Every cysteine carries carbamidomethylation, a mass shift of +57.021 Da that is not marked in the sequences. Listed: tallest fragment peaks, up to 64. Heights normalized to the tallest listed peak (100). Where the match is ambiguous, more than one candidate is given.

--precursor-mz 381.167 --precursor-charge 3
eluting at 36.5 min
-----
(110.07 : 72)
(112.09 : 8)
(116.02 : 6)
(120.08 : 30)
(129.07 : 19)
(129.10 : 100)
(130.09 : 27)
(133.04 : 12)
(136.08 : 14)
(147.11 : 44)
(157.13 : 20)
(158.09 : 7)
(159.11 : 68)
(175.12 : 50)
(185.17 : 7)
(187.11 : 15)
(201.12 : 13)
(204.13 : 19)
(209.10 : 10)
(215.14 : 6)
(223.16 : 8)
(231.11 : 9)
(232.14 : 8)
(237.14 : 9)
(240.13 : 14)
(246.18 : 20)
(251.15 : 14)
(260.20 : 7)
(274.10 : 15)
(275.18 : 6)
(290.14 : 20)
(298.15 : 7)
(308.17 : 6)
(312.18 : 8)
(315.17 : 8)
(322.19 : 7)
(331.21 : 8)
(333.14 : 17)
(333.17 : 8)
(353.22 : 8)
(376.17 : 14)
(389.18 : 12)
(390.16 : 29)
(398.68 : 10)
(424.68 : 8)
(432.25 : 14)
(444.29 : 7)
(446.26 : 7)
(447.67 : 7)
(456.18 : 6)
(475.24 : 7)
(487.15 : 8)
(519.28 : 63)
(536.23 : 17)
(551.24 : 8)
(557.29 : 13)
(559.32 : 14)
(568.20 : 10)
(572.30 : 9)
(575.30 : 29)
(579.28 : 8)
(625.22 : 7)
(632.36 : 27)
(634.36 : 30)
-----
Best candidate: HFEHNNCLA (30%)
Precursor neutral mass: 1140.479 Da
Ions assigned: 551.24 = b4 | 333.14 = b5^2 | 390.16 = b6^2 | 110.07 = immonium H | 120.08 = immonium F | 133.04 = immonium C(cam)

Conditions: Protein digestion was performed with trypsin. The mass spectrometer used was Orbitrap Exploris 480, with HCD as the fragmentation method.